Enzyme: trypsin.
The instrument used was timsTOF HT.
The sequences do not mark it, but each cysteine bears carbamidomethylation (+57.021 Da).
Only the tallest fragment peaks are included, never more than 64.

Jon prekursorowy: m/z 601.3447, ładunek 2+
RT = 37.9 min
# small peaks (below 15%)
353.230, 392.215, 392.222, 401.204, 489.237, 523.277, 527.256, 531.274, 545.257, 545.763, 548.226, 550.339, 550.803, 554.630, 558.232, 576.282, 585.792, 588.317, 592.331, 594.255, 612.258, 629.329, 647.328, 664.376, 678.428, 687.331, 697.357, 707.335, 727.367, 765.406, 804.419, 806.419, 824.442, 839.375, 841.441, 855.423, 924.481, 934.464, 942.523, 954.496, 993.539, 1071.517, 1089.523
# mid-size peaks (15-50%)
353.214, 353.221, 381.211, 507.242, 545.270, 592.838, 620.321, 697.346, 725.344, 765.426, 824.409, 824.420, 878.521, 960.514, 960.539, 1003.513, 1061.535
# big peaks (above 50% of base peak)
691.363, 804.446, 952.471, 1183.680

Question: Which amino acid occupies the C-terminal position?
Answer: Lysine (K).

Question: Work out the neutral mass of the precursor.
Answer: With 1.00728 as the proton mass, (m/z − 1.00728) × 2 = 1200.675 Da.

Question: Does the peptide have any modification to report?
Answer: None to report.

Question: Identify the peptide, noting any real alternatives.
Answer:
1. QIGVIALDTSGK - 0.99

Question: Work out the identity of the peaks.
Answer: 691.363 = y7 | 804.446 = y8 | 960.539 = y10 | 507.242 = y5 | 620.321 = y6 | 381.211 = b4-NH3 | 401.204 = internal ALDT | 392.215 = y4 | 942.523 = y10-H2O | 489.237 = y5-H2O | 678.428 = b7-NH3

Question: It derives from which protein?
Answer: T9SS C-terminal target domain-containing protein (D1632_04700, A0A3M7LCL1), residues 412 to 423.